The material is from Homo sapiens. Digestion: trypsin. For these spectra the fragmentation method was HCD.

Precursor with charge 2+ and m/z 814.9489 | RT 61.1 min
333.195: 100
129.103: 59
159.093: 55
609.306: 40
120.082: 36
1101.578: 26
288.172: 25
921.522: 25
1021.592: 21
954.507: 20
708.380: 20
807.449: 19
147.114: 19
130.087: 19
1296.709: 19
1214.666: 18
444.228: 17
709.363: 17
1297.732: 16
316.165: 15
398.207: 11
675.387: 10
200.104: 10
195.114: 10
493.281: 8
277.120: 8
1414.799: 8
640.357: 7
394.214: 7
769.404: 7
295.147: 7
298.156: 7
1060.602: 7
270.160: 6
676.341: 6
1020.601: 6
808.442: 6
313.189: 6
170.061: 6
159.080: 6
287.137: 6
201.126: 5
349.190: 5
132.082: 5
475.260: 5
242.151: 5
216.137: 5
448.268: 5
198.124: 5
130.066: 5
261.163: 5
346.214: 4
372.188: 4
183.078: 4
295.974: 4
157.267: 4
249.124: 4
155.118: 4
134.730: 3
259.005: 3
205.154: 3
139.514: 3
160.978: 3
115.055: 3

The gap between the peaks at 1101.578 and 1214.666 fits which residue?
Subtraction gives 113.088, which matches the residue mass of leucine or isoleucine (L/I) (113.084).

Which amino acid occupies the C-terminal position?
Lysine, written K.

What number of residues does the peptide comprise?
Residue count: 13.

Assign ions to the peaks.
y1 at 147.114; y2 at 333.195; y4 at 609.306; y5 at 708.380; y6 at 807.449; y7 at 954.507; y8 at 1101.578; y9 at 1214.666; b2 at 216.137; b6 at 675.387; b8 at 921.522; b9 at 1020.601; b11 at 1296.709; y1-18 at 129.103; y1-17 at 130.087; y2-17 at 316.165; y3-18 at 444.228; b2-18 at 198.124; b4-17 at 398.207; internal AQ at 200.104; internal QL at 242.151; internal FE-28 at 249.124; internal LF at 261.163; internal FE at 277.120; internal SAQ at 287.137; internal FF at 295.147; internal AQL at 313.189; internal FVV at 346.214; internal FFV at 394.214; internal VVFE at 475.260; internal FFVV at 493.281; imm. F at 120.082; imm. W at 159.093

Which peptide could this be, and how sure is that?
KSAQLFFVVFEWK 99%

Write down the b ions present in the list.
b2, b6, b8, b9 and b11.

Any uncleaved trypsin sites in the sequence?
Missed cleavage count: 1; located after K1.

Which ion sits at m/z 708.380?
Identity of m/z 708.380: y5 - the last 5 residues (VFEWK), charge 1+.

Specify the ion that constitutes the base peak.
You are looking at y2 at m/z 333.195, which corresponds to the last 2 residues (WK), charge 1+.